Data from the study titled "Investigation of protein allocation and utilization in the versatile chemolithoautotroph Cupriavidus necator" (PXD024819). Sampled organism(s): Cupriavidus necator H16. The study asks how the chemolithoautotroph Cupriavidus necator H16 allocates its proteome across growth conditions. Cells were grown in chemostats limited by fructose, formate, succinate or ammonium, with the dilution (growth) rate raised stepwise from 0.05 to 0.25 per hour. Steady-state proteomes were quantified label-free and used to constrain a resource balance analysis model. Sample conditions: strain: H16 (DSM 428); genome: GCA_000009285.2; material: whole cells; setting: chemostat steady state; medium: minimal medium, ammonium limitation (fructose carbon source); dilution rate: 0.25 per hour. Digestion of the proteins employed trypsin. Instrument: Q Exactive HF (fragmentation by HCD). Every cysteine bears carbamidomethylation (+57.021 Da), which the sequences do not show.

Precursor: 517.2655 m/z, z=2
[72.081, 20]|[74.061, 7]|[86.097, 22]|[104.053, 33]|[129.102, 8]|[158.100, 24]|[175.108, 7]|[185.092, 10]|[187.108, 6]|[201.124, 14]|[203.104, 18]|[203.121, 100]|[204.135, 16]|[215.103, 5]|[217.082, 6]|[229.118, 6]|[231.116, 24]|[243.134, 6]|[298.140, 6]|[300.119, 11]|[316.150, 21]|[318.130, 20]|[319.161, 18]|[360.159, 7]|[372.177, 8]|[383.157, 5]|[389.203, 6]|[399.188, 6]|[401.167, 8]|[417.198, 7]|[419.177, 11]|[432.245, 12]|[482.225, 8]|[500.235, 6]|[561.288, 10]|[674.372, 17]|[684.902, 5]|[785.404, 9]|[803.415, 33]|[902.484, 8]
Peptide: MVELEIDGK
Reliability: very high
Lower-ranked matches: nothing close
Molecular formula: C44H76N10O16S | Error: +0.3 ppm | Intensity explained: 66% | From protein: NADH-quinone oxidoreductase (nuoG, Q0KCS4) | Protein positions: 1-9 | Residues whose order the peaks leave open: G8-K9
Matched peaks:
[72.081, 20] "imm. V"|[74.061, 7] "unassigned"|[86.097, 22] "imm. L/I"|[104.053, 33] "imm. M"|[129.102, 8] "y1-H2O"|[158.100, 24] "unassigned"|[175.108, 7] "unassigned"|[185.092, 10] "unassigned"|[187.108, 6] "y2-NH3"|[201.124, 14] "internal-VE-CO"|[203.104, 18] "unassigned"|[203.121, 100] "a2"|[204.135, 16] "y2"|[215.103, 5] "unassigned"|[217.082, 6] "unassigned"|[229.118, 6] "internal-VE"|[231.116, 24] "b2"|[243.134, 6] "internal-EL"|[298.140, 6] "unassigned"|[300.119, 11] "unassigned"|[316.150, 21] "unassigned"|[318.130, 20] "unassigned"|[319.161, 18] "y3"|[360.159, 7] "b3"|[372.177, 8] "internal-ELE"|[383.157, 5] "unassigned"|[389.203, 6] "unassigned"|[399.188, 6] "unassigned"|[401.167, 8] "unassigned"|[417.198, 7] "unassigned"|[419.177, 11] "unassigned"|[432.245, 12] "y4"|[482.225, 8] "unassigned"|[500.235, 6] "unassigned"|[561.288, 10] "y5"|[674.372, 17] "y6"|[684.902, 5] "unassigned"|[785.404, 9] "y7-H2O"|[803.415, 33] "y7"|[902.484, 8] "y8"